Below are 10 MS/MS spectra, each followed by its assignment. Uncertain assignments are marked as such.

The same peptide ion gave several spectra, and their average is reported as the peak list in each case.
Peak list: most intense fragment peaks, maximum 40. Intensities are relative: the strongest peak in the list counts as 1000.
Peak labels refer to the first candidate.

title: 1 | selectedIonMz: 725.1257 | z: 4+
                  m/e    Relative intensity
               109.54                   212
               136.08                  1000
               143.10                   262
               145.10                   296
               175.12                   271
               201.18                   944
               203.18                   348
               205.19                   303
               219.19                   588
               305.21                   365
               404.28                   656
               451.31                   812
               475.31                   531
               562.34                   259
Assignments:
- y1, 451.31
- b1, 404.28
- b2, 475.31
- b3, 562.34
- imm(Y), 136.08
- intact tag, 305.21
Best hit: (+304.21)-VASTYSDVFTANILNEEQC(+57.02)K(+304.21)
Estimated confidence: low, 60%
Other contenders: something else - low, 40%

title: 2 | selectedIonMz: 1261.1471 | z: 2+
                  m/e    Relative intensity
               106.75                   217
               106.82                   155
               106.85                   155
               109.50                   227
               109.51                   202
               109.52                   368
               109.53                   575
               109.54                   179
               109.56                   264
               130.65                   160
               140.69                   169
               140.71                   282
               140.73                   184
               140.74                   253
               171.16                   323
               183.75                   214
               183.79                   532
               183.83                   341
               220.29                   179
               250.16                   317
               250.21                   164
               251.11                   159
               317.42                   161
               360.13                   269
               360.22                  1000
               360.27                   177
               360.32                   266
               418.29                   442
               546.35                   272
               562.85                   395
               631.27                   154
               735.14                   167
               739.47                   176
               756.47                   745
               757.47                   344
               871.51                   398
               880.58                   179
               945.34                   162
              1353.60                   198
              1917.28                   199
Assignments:
- y7, 756.47
- y8, 871.51
- b1, 418.29
- b2, 546.35
- y7-17, 739.47
- y7 isotope, 757.47
Best hit: (+304.21)-LQQC(+57.02)VTDGELSDDNVAALLR
Estimated confidence: low, 60%
Other contenders: something else - low, 40%

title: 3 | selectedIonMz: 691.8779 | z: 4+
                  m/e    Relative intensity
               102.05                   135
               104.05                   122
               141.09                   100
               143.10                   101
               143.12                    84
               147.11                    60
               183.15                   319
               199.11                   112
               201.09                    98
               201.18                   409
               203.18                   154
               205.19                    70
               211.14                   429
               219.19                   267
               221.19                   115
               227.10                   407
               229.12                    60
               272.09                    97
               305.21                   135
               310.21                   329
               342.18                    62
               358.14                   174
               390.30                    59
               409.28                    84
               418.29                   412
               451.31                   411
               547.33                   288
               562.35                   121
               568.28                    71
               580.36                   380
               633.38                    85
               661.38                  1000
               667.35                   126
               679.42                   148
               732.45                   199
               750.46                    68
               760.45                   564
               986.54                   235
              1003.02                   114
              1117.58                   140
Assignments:
- y1, 451.31
- y2, 580.36
- y3, 679.42
- y4, 750.46
- y16^2, 1003.02
- b1, 418.29
- b2, 547.33
- b3, 661.38
- b4, 760.45
- b6, 986.54
- b7, 1117.58
- y2-18, 562.35
- y4-18, 732.45
- a1, 390.30
- a3, 633.38
- internal PL-28, 183.15
- internal PE-28, 199.11
- internal AE, 201.09
- internal PL, 211.14
- internal PE, 227.10
- internal VE, 229.12
- internal PLV, 310.21
- internal MPL, 342.18
- internal PEM, 358.14
- internal PLVV, 409.28
- internal PEMPL, 568.28
- internal PEMPLV, 667.35
- imm(E), 102.05
- imm(M), 104.05
- intact tag, 305.21
Best hit: (+304.21)-IENVPEMPLVVSDSAEAVEK(+304.21)
Estimated confidence: very high, 99%
Mods: an iTRAQ 8-plex tag on the N-terminus and an iTRAQ 8-plex tag on K20

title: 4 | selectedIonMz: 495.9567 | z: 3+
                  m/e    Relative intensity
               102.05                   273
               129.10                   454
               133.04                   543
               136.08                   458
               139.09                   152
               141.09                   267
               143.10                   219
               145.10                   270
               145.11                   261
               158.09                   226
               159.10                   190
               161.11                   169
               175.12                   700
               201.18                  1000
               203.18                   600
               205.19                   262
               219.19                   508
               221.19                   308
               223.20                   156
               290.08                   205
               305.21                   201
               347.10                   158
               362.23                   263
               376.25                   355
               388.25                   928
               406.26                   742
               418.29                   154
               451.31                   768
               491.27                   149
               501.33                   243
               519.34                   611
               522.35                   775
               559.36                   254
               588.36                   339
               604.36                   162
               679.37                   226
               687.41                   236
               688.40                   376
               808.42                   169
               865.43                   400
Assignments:
- y1, 451.31
- y2, 522.35
- b1, 406.26
- b2, 519.34
- b3, 679.37
- b4, 808.42
- b5, 865.43
- b2-18, 501.33
- internal C(+57.02)EG, 347.10
- imm(E), 102.05
- imm(C(cam)), 133.04
- intact tag, 305.21
Best hit: (+304.21)-TLC(+57.02)EGVAK(+304.21)
Estimated confidence: very high, 99%
Mods: an iTRAQ 8-plex tag on the N-terminus, carbamidomethylation on C3 and an iTRAQ 8-plex tag on K8

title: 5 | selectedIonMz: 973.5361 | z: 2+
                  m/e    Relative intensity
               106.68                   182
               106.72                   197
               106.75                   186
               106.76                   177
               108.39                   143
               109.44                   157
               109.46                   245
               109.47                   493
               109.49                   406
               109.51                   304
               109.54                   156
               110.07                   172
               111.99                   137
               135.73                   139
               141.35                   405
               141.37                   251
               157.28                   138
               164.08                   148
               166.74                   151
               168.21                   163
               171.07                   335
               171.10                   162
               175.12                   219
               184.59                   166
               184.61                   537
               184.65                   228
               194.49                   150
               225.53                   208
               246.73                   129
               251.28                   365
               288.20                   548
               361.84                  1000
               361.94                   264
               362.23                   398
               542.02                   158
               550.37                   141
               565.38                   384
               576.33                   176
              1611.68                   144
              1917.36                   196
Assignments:
- y1, 175.12
- y2, 288.20
- b1, 362.23
- b3, 576.33
- imm(H), 110.07
Best hit: (+304.21)-GVN(+0.98)GTVAHEFIIDLR
Estimated confidence: high, 90%
Mods: an iTRAQ 8-plex tag on the N-terminus and deamidation on N3

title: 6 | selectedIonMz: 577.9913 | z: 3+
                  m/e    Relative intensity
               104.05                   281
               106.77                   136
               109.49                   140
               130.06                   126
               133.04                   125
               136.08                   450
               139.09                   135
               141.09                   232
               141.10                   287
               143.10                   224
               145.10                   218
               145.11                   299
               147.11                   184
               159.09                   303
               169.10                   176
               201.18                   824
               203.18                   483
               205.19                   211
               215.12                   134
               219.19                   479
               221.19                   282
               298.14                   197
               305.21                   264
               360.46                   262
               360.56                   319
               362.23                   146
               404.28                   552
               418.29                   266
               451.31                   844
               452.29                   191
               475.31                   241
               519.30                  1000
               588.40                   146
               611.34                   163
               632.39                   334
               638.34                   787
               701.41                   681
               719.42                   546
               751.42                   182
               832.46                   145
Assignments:
- y1, 451.31
- y2, 611.34
- b1, 404.28
- b2, 519.30
- b3, 632.39
- b4, 719.42
- b4-18, 701.41
- imm(M), 104.05
- imm(C(cam)), 133.04
- intact tag, 305.21
Best hit: (+304.21)-VDLSMLGTC(+57.02)K(+304.21)
Estimated confidence: very high, 99%
Mods: an iTRAQ 8-plex tag on the N-terminus, carbamidomethylation on C9 and an iTRAQ 8-plex tag on K10

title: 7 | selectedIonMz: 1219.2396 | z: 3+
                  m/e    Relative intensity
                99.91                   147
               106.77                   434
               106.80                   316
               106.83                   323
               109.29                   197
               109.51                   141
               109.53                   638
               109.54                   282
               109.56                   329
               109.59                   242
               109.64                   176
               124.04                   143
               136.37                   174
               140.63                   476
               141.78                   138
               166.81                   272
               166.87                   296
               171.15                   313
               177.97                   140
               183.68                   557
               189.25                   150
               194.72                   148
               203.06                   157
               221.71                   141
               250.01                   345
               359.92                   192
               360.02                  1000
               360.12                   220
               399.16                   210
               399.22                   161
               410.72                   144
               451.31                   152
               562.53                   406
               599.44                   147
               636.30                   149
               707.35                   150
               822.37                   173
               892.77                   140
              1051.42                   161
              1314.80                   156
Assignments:
- y1, 451.31
- b4, 636.30
- b5, 707.35
- b6, 822.37
- b8, 1051.42
Best hit: (+304.21)-GGC(+57.02)GADNDSGDGSGLMSSIPWDFFNVWAK(+304.21)
Estimated confidence: low, 60%
Other contenders: something else - low, 40%

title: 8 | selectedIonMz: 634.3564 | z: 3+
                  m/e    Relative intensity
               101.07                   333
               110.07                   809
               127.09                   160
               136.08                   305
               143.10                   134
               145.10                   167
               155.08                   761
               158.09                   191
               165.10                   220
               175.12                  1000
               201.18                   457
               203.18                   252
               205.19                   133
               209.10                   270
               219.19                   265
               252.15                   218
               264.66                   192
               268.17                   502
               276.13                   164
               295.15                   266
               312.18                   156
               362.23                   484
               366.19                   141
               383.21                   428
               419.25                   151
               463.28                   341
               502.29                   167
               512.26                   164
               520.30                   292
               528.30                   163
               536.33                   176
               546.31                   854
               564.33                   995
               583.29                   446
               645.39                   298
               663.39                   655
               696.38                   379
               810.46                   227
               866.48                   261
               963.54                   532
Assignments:
- y1, 175.12
- y2, 312.18
- y3, 383.21
- y4, 512.26
- y5, 583.29
- y6, 696.38
- y8, 866.48
- y9, 963.54
- b1, 362.23
- b2, 463.28
- b3, 564.33
- b4, 663.39
- b5, 810.46
- y1-17, 158.09
- y2-17, 295.15
- y3-17, 366.19
- b4-18, 645.39
- a3, 536.33
- internal PG-28, 127.09
- internal PG, 155.08
- internal AH, 209.10
- internal PGL, 268.17
- internal FQ, 276.13
- imm(Q), 101.07
- imm(H), 110.07
Best hit: (+304.21)-GTTVFQPGLLAEAHR
Estimated confidence: very high, 99%
Mods: an iTRAQ 8-plex tag on the N-terminus

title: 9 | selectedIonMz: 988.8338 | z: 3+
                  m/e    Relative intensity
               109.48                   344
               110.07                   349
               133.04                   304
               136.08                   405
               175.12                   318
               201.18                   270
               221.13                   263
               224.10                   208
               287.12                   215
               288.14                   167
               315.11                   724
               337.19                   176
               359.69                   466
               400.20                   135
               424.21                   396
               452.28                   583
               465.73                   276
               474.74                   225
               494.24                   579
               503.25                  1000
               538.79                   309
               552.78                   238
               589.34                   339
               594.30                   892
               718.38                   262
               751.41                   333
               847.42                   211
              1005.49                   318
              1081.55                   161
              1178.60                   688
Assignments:
- y1, 175.12
- y7, 751.41
- y10, 1081.55
- y11, 1178.60
- b1, 452.28
- b2, 589.34
- b3, 718.38
- b3^2, 359.69
- b4, 847.42
- b4^2, 424.21
- b5^2, 474.74
- b6, 1005.49
- b6^2, 503.25
- b7^2, 552.78
- b5-18^2, 465.73
- b6-18^2, 494.24
- b8-18^2, 594.30
- internal PGC(+57.02), 315.11
- imm(H), 110.07
- imm(C(cam)), 133.04
- imm(Y), 136.08
Best hit: (+304.21)-FHEETGVTFASLYPGC(+57.02)IASTGLFR
Estimated confidence: high, 90%
Mods: an iTRAQ 8-plex tag on the N-terminus and carbamidomethylation on C16

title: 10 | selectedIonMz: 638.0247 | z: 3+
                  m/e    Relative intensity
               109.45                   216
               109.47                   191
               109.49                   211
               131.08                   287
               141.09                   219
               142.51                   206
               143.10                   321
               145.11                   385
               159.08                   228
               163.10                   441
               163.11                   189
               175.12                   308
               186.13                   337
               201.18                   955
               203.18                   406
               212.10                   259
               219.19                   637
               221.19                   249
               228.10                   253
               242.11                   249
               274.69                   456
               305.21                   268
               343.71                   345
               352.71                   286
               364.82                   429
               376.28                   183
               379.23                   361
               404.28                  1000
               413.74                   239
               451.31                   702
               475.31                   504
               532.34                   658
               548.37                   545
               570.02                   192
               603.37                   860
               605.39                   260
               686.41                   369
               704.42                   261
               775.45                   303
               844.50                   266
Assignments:
- y1, 451.31
- y2, 548.37
- y2^2, 274.69
- y3, 605.39
- b1, 404.28
- b2, 475.31
- b3, 532.34
- b4, 603.37
- b5, 704.42
- b6, 775.45
- b5-18, 686.41
- internal AS-28, 131.08
- internal AS, 159.08
- internal SGP, 242.11
- intact tag, 305.21
Best hit: (+304.21)-VAGATASASAESGPK(+304.21)
Estimated confidence: very high, 99%
Mods: an iTRAQ 8-plex tag on the N-terminus and an iTRAQ 8-plex tag on K15

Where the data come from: Sampled organism(s): Arabidopsis thaliana. Note that fragmentation was by HCD.